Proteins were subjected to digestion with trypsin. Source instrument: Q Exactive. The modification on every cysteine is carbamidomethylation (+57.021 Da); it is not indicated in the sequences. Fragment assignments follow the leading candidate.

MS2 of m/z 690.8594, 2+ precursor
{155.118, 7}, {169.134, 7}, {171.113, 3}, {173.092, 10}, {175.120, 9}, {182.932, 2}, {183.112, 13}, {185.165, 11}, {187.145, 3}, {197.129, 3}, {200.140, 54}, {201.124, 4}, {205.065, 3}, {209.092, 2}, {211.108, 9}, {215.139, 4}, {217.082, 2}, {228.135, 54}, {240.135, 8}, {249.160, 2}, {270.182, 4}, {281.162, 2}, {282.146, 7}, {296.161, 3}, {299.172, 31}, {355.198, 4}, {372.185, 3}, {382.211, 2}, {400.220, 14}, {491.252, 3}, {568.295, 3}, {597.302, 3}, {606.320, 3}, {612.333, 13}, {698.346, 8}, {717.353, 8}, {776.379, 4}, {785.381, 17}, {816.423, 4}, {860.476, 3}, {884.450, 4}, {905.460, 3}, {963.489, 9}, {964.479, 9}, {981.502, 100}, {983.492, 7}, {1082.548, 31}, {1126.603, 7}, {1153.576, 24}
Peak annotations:
175.120 y1 +R
597.302 y5
698.346 y6 +T
785.381 y7 +S
884.450 y8 +V
981.502 y9 +P
491.252 y9 2+
1082.548 y10 +T
228.135 b2 +NL
299.172 b3 +A
400.220 b4 +T
963.489 y9-H2O
964.479 y9-NH3
568.295 y11-H2O 2+
211.108 b2-NH3
281.162 b3-H2O
282.146 b3-NH3
382.211 b4-H2O
200.140 a2
169.134 int PV-CO
173.092 int AT
197.129 int PV
Rank 1: NLATPVSTSSFTR
Reliability: almost certain, 99%
Modified residues: none
Elemental formula: C59H97N17O21
Precursor error: -0.2 ppm
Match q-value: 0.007
Measured neutral mass: 1379.704 Da
Specificity: one end was not made by the enzyme
Order not fixed by the main ion series: N1-L2, S9-T12